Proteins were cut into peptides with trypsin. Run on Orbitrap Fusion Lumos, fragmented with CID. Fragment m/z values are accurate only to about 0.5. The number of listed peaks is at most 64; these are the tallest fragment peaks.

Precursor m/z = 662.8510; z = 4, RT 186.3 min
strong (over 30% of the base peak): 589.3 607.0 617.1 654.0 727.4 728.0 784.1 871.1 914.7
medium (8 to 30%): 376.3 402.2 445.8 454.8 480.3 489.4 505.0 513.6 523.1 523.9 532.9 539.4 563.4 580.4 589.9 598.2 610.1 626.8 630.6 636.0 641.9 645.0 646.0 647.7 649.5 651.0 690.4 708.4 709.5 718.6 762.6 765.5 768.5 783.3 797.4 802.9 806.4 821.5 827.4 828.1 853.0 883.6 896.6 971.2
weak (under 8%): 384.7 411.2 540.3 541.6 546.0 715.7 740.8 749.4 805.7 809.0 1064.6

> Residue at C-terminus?
Arginine, symbol R.

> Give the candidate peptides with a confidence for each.
[+229.1629]-VDYTLSSSLLQSVEEPM[+15.9949]VHLR
Estimated probability: 99%

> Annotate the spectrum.
384.7 y6^2+ | 411.2 b5^2+ | 607.0 y10^2+ | 610.1 y16^3+ | 708.4 b4 | 709.5 b4 M+1 | 727.4 y12^2+ | 762.6 b12^2+ | 784.1 y13^2+ | 827.4 y14^2+ | 871.1 y15^2+ | 914.7 y16^2+ | 971.2 y17^2+

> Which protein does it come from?
COMM domain-containing protein 4 (COMMD4, Q9H0A8), residues 138 to 158.

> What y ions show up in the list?
y6, y10, y12, y13, y14, y15, y16 and y17.